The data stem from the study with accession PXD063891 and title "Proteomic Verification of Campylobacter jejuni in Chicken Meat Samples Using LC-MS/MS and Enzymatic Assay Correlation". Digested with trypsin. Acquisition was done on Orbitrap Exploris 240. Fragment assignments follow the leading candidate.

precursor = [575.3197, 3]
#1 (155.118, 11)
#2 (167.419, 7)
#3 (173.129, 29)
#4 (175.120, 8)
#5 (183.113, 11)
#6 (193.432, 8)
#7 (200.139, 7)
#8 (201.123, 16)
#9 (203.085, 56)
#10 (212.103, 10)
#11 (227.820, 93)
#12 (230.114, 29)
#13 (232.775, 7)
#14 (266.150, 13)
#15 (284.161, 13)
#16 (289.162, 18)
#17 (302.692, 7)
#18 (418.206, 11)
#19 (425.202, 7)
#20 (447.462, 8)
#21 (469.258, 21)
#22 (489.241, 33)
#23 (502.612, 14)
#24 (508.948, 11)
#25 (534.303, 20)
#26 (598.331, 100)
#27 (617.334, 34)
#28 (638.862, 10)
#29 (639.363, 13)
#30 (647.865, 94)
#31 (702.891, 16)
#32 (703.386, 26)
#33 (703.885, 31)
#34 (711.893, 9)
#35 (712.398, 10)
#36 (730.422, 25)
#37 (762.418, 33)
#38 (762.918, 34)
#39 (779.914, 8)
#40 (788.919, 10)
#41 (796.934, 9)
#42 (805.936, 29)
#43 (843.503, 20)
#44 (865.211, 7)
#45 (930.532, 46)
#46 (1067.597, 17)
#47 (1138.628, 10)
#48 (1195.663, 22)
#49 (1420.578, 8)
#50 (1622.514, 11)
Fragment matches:
175.120	y1 +R
289.162	y3 +GG
418.206	y4 +E
489.241	y5 +A
617.334	y6 +K
730.422	y7 +L
843.503	y8 +L
930.532	y9 +S
1067.597	y10 +H
534.303	y10^2
1138.628	y11 +A
1195.663	y12 +G
598.331	y12^2
647.865	y13^2 +V
711.893	y14^2 +Q
762.418	y15^2 +T
805.936	y16^2 +S
201.123	b2 +LS
638.862	y13-18^2
702.891	y14-18^2
703.386	y14-17^2
796.934	y16-18^2
183.113	b2-18
284.161	b3-18
173.129	a2
200.139	int. KA
212.103	int. TQ-18
230.114	int. TQ
639.363	y13-18^2+i
703.885	y14-17^2+i
712.398	y14^2+i
762.918	y15^2+i
Peptide: LSTQVGAHSLLKAEGGR
Posterior probability: 0.99
Modified residues: none
Molecular formula: C73H126N24O24
Theoretical neutral mass: 1722.9377 Da
Bond coverage: 15 of 16
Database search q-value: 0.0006
Measured neutral mass: 1722.937 Da